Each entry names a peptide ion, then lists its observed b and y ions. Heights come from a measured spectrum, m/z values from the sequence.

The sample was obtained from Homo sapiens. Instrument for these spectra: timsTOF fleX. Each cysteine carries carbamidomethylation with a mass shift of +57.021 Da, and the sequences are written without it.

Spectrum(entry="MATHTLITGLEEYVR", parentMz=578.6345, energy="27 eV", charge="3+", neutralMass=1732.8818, mz_array=[1297.646,1293.705,1039.560,966.489,926.476,869.455,865.441,808.420,768.407,695.336,655.323,649.326,647.356,566.293,542.239,463.742,437.251,435.231,328.165], intensity_array=[55,31,14,25,38,34,40,56,32,48,37,50,100,36,20,58,16,45,77], ann=["b12","y11","b10","y8","b9","b8","y7","y6","b7","y5","b6","b12++","y11++","y4","b5","b9++","y3","b8++","b6++"])

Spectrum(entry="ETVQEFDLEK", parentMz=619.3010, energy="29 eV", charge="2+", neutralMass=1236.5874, mz_array=[1007.504,962.447,908.436,849.362,780.377,734.336,651.335,587.267,504.266,458.225,389.239], intensity_array=[65,24,62,37,56,31,100,12,32,58,37], ann=["y8","b8","y7","b7","y6","b6","y5","b5","y4","b4","y3"])

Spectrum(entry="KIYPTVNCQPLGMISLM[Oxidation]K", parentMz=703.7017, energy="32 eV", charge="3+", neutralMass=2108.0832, mz_array=[1502.749,1293.636,1133.606,1104.551,1005.547,976.492,934.459,908.494,908.478,852.928,816.461,795.410,738.389,704.343,702.419,686.358,657.847,647.322,607.348,603.350,601.305,552.779,503.277,502.302,494.264,488.750,408.734,407.232,405.250,302.179,294.148], intensity_array=[19,15,14,55,100,48,38,25,17,39,86,53,51,44,34,51,56,42,44,31,68,69,45,40,28,69,61,49,69,64,91], ann=["b13","y11","y10","b9","y9","b8","y16++","y8","b16++","y15++","b7","y7","y6","y12++","b6","b12++","b11++","y11++","y5","b5","b10++","b9++","y9++","b4","y4","b8++","b7++","y3","b3","b5++","y2"])

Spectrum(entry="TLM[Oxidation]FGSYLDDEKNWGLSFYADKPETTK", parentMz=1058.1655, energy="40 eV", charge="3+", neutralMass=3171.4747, mz_array=[1479.679,1456.732,1348.123,1332.627,1179.068,1044.471,1007.499,987.451,942.978,889.463,728.870,703.398,478.251], intensity_array=[43,26,40,34,35,71,46,92,47,86,100,60,58], ann=["y25++","y13","b23++","y23++","y20++","b9","y17++","b17++","y16++","y8","y13++","y6","y4"])

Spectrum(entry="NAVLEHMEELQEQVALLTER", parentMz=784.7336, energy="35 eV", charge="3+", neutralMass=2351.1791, mz_array=[1551.711,1423.652,1294.610,1186.643,1166.551,1084.057,1058.584,1053.467,1034.523,974.496,929.541,924.424,917.954,861.412,825.893,801.483,795.382,779.410,776.359,712.330,702.414,664.341,650.367,647.808,631.377,593.825,583.779,529.796,527.282,527.237,518.293,465.274,405.209,401.245,304.162,285.156], intensity_array=[13,7,22,11,12,18,29,53,23,27,64,26,22,21,29,60,22,29,40,34,100,23,16,35,76,57,40,37,17,34,64,10,24,31,37,35], ann=["b13","b12","b11","y10","b10","y18++","y9","b9","y17++","b17++","y8","b8","b16++","b15++","b14++","y7","b7","y13++","b13++","b12++","y6","b6","y11++","b11++","y5","y10++","b10++","y9++","b5","b9++","y4","y8++","y3","y7++","y2","b3"])

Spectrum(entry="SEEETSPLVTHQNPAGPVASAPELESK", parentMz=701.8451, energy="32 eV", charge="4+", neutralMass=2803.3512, mz_array=[1127.594,1030.542,931.473,860.436,839.389,810.879,773.404,726.834,702.367,676.856,592.812,576.215,466.240], intensity_array=[34,53,100,60,61,78,40,70,73,9,87,97,96], ann=["y11","y10","y9","y8","b16++","b15++","y7","b13++","y6","y14++","y12++","b5","y9++"])

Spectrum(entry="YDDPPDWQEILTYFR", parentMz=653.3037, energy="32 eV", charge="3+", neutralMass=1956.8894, mz_array=[1259.521,1146.438,1017.395,941.509,889.336,812.466,782.893,734.367,703.257,699.382,586.298,535.287,491.177,485.251,406.737,394.124,322.187,279.098], intensity_array=[26,16,66,43,30,83,62,42,76,62,71,52,71,54,53,100,66,59], ann=["b10","b9","b8","y7","b7","y6","y12++","y11++","b6","y5","y4","y8++","b4","y3","y6++","b3","y2","b2"])

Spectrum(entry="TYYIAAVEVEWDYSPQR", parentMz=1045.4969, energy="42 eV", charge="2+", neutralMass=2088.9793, mz_array=[1478.691,1308.585,1179.543,1139.562,1080.474,1010.519,951.432,911.451,782.408,765.353,683.340,650.326,612.303,541.266,487.262,400.230,265.118], intensity_array=[30,56,9,44,50,18,46,59,85,60,38,48,49,50,59,100,88], ann=["y12","y10","y9","b10","y8","b9","y7","b8","b7","y6","b6","y5","b5","b4","y4","y3","b2"])

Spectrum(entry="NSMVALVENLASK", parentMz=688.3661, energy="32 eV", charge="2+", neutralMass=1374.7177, mz_array=[1229.620,1174.650,1142.587,1071.550,1043.609,958.466,944.541,873.504,844.423,760.420,715.381,661.352,616.312,532.309,503.228,432.191,418.266,333.123,305.182,234.145], intensity_array=[26,12,13,25,49,16,100,74,26,77,10,48,78,25,25,17,21,65,20,65], ann=["b12","y11","b11","b10","y10","b9","y9","y8","b8","y7","b7","y6","b6","y5","b5","b4","y4","b3","y3","y2"])

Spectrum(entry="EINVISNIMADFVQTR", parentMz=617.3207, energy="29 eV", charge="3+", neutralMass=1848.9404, mz_array=[1281.626,1080.551,1014.529,967.467,883.488,836.426,770.404,765.389,747.393,650.362,569.329,503.294,456.245,404.225,357.177], intensity_array=[37,38,36,28,44,100,19,25,29,40,12,60,41,40,32], ann=["y11","y9","b9","y8","b8","y7","b7","y6","y13++","y5","b5","y4","b4","y3","b3"])

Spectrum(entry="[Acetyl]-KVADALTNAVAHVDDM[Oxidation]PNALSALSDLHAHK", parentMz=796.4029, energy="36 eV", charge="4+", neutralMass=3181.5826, mz_array=[1376.728,1262.685,1233.659,1191.648,1132.055,1079.521,1078.564,1053.020,996.478,991.532,960.960,926.494,920.495,855.412,807.411,737.394,720.379,631.846,605.352,596.328,539.786,496.270,492.268,460.751,355.209,303.180], intensity_array=[6,50,44,23,54,39,83,68,75,13,27,46,33,55,100,46,49,84,8,80,59,63,51,84,39,86], ann=["y13","y12","b12","y11","b22++","y20++","y10","b20++","b19++","y9","b18++","b9","y8","b16++","y7","y14++","y6","y12++","y5","y11++","y10++","y9++","y4","y8++","y3","y5++"])

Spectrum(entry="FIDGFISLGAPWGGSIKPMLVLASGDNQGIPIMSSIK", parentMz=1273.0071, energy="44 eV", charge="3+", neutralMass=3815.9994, mz_array=[1626.860,1521.792,1517.763,1436.739,1434.261,1418.710,1302.672,1229.664,1187.645,1094.087,1073.602,1036.050,1021.535,950.498,945.544,893.477,888.522,780.393,775.438,759.385,693.361,565.301,434.261,347.229], intensity_array=[73,62,44,89,49,67,15,62,84,95,26,93,56,69,68,100,86,86,59,88,57,75,53,69], ann=["b32++","b30++","y15","b28++","y28++","b14","y12","b24++","y11","b21++","y10","y20++","b10","b9","y9","b8","y8","b7","y7","y15++","b6","y5","y4","y3"])

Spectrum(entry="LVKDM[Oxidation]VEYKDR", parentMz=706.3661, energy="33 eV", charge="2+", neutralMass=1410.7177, mz_array=[1122.586,1071.478,956.451,809.415,581.304,418.241], intensity_array=[55,40,58,75,100,90], ann=["b9","y8","y7","y6","y4","y3"])